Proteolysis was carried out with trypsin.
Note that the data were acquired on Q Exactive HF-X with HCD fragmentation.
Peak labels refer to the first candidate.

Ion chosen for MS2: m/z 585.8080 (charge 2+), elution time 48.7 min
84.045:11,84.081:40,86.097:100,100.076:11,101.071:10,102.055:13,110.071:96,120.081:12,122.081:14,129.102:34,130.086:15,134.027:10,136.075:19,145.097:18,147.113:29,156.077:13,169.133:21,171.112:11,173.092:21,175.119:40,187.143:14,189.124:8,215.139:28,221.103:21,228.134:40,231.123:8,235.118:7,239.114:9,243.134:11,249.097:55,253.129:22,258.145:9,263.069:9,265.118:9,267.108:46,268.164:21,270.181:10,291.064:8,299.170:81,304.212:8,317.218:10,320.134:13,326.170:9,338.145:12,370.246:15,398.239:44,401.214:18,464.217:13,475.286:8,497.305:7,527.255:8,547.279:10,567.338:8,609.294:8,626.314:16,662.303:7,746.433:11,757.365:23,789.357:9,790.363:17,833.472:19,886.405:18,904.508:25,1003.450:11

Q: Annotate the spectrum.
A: {"y1 +K": 147.113, "y3 +GL": 317.218, "y5 +SA": 475.286, "y8 +SLA": 746.433, "y9 +S": 833.472, "y10 +A": 904.508, "b2 +EH": 267.108, "b3 +A": 338.145, "y1-H2O": 129.102, "y1-NH3": 130.086, "y4-H2O": 370.246, "b2-H2O": 249.097, "b3-H2O": 320.134, "a1": 102.055, "a2": 239.114, "E-H2O immonium": 84.045, "K-NH3 immonium": 84.081, "L/I immonium": 86.097, "H immonium": 110.071}

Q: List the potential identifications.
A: EHASSLASAGLK
Confidence: 0.99

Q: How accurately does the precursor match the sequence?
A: The expected m/z is 585.8093, making the error -2.2 ppm.

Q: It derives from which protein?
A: ERC protein 2 (Erc2, Q6PH08, Mus musculus), residues 648 to 659; number of other genes with the same peptide: 1.